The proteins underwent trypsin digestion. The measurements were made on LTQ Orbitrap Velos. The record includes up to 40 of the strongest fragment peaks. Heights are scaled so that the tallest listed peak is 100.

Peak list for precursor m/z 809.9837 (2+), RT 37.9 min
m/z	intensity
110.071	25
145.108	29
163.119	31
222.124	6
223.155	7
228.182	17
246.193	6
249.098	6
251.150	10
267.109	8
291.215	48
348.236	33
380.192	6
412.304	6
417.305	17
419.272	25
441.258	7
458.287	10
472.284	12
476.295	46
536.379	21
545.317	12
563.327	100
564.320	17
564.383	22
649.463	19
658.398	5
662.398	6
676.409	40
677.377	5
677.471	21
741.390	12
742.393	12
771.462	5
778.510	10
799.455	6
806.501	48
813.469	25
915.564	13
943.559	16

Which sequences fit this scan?
  [+144.1021]-K[+144.1021]FLEHLSGAGK[+144.1021] - very strong, 99%

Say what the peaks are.
110.071,H immonium
145.108,cleaved tag
223.155,int HL-CO
249.098,int EH-H2O
251.150,int HL
267.109,int EH
291.215,y1+
348.236,y2+
380.192,int LEH
417.305,b1+
419.272,y3+
458.287,y4-H2O+
472.284,b5++
476.295,y4+
536.379,a2+
545.317,y5-H2O+
563.327,y5+
649.463,a3+
658.398,y6-H2O+
676.409,y6+
778.510,a4+
806.501,b4+
813.469,y7+
915.564,a5+
943.559,b5+

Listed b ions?
b1, b4 and b5.

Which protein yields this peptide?
ATP-dependent 6-phosphofructokinase, platelet type (PFKP, Q01813), residues 15 to 25.

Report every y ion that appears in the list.
y1, y2, y3, y4, y5, y6 and y7.

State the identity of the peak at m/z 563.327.
m/z 563.327 is due to y5+, that is, the last 5 residues (SGAGK), charge 1+.